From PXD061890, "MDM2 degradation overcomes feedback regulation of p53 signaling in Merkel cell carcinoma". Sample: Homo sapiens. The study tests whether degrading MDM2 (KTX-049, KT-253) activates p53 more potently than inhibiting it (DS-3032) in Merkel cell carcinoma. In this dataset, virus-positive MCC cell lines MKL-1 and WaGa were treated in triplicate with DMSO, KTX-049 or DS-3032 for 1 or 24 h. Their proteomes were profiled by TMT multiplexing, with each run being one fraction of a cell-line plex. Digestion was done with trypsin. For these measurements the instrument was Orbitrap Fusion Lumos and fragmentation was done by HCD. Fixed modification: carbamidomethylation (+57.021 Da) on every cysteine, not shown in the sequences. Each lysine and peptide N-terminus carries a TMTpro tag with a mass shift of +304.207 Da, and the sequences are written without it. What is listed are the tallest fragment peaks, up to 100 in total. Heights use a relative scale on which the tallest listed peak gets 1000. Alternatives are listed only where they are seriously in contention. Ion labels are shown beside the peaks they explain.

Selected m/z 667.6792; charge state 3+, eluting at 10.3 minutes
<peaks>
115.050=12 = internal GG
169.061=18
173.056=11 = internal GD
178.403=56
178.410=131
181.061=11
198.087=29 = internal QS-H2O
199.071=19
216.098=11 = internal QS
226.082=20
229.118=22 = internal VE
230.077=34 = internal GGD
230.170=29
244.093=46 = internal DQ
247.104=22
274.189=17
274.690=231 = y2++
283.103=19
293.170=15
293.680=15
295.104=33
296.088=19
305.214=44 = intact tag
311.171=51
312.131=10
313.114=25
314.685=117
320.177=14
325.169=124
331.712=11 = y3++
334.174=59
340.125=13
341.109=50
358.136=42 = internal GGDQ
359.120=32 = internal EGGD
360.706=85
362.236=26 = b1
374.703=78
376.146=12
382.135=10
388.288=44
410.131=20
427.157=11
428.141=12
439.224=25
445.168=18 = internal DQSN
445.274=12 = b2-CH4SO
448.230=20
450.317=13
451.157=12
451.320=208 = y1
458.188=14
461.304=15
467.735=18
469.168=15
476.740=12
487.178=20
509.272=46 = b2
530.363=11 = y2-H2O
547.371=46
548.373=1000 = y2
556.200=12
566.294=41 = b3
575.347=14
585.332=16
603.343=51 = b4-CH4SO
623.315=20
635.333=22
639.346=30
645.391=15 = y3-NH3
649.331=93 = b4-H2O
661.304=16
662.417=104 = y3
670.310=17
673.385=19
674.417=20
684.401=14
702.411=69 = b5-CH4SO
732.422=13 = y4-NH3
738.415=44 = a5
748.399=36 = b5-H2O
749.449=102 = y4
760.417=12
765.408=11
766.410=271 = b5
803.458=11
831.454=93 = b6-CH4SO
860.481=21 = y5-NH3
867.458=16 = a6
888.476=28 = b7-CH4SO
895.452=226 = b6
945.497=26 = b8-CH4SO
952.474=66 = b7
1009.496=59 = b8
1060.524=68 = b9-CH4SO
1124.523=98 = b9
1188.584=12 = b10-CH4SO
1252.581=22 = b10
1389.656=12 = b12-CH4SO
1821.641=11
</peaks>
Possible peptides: {"GM[+15.9949]GTVEGGDQSNPK": "99%"}
Precursor error: +1.4 ppm | From protein: Treacle protein (TCOF1, Q13428) | Residues: 1424-1437 | Taxon: Homo sapiens | Measured neutral mass: 2000.016 Da | Residues whose order the peaks leave open: T4-V5